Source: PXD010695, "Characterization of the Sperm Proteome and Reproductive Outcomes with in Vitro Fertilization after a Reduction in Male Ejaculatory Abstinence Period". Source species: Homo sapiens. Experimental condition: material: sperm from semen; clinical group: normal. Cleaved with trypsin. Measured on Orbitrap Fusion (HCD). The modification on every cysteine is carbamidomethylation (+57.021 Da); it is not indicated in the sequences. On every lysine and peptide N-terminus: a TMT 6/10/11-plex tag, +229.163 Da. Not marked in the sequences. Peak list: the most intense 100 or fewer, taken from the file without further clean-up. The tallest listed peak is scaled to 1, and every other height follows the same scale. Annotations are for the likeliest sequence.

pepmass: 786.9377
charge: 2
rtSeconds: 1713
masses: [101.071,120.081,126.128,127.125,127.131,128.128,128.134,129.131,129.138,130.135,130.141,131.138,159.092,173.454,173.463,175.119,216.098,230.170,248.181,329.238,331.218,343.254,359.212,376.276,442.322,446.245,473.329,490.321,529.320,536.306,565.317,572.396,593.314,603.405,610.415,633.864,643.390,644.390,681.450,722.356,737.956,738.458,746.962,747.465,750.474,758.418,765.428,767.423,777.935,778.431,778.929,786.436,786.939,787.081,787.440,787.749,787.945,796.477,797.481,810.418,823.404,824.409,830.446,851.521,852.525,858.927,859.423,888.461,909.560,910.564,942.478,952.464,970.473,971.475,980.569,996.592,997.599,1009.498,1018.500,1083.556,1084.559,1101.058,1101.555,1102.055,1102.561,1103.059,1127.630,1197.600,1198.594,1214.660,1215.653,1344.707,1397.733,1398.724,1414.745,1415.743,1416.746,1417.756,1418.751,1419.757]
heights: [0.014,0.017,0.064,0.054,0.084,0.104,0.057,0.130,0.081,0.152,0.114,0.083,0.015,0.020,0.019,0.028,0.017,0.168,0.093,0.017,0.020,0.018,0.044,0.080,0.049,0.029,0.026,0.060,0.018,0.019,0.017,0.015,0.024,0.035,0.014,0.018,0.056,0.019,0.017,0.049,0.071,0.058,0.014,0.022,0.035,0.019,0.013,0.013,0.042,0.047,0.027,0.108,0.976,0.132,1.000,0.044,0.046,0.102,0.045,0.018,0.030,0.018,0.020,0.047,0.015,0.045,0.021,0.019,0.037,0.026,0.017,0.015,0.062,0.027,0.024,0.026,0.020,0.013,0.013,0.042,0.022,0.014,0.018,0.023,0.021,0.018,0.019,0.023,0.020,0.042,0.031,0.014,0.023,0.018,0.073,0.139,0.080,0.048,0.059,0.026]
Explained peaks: 120.081 imm F, 126.128 reporter, 127.125 reporter, 127.131 reporter, 128.128 reporter, 128.134 reporter, 129.131 reporter, 129.138 reporter, 130.135 reporter, 130.141 reporter, 131.138 reporter, 230.170 cleaved tag, 331.218 a1, 359.212 b1, 376.276 y1, 446.245 b2, 490.321 y2, 565.317 a3, 593.314 b3, 603.405 y3, 722.356 b4, 750.474 y4, 777.935 p-18^2, 778.431 p-17^2, 778.929 p-17^2 iso1, 786.939 p^2, 787.440 p^2 iso1, 787.945 p^2 iso2, 823.404 b5, 824.409 b5 iso1, 851.521 y5, 852.525 y5 iso1, 942.478 a6, 952.464 b6-18, 970.473 b6, 971.475 b6 iso1, 980.569 y6, 1083.556 b7, 1084.559 b7 iso1, 1127.630 y7, 1197.600 b8, 1198.594 b8 iso1, 1214.660 y8, 1215.653 y8 iso1
Peptide candidates: {"ESFETFINK": "99%"}
PTMs: only the fixed ones
Chemical formula: C67[13C]8H115N13[15N]2O21
Calculated mass: 1571.8601 Da
Precursor mass error: +0.5 ppm
Share of listed intensity explained: 68%
Cleavages seen: 8 of 8
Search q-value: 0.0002
Protein match: Cullin-4A (CUL4A, Q13619)
Protein positions: 392-400